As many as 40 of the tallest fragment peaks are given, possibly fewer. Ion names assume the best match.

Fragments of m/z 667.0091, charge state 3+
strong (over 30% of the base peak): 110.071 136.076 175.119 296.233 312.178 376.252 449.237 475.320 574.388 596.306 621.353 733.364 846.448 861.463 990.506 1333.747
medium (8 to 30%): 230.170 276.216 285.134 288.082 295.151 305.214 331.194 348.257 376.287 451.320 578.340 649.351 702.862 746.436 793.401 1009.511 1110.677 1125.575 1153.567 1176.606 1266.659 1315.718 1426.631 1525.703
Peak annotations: imm(H) at 110.071 | imm(Y) at 136.076 | y(1)+ at 175.119 | int HF at 285.134 | int GDD at 288.082 | y(2)-NH3+ at 295.151 | whole tag at 305.214 | y(2)+ at 312.178 | a(1)+ at 348.257 | b(1)+ at 376.252 | y(3)+ at 449.237 | b(2)+ at 475.320 | b(3)+ at 574.388 | y(4)+ at 596.306 | y(5)+ at 733.364 | b(5)+ at 746.436 | y(6)+ at 846.448 | b(6)+ at 861.463 | b(7)+ at 990.506 | y(7)+ at 1009.511 | a(8)+ at 1125.575 | b(8)+ at 1153.567 | b(9)+ at 1266.659
Proposed peptide: [TMTpro]-AVVGDDEYLHFHHR (0.99)
Modifications: a TMTpro tag on the N-terminus
Calculated monoisotopic mass: 1998.0032 Da
Bonds covered: 12 of 13
Species: Mus musculus
Neutral mass: 1998.005 Da
Stretches of unproven order: G4-D5

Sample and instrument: Organism of origin: Mus musculus. Experimental condition: strain: C57BL/6J; genotype: wild type; mixed in run: ages 6, 15, 24 and 30 months. Protein cleavage by trypsin. Measured on Orbitrap Fusion Lumos.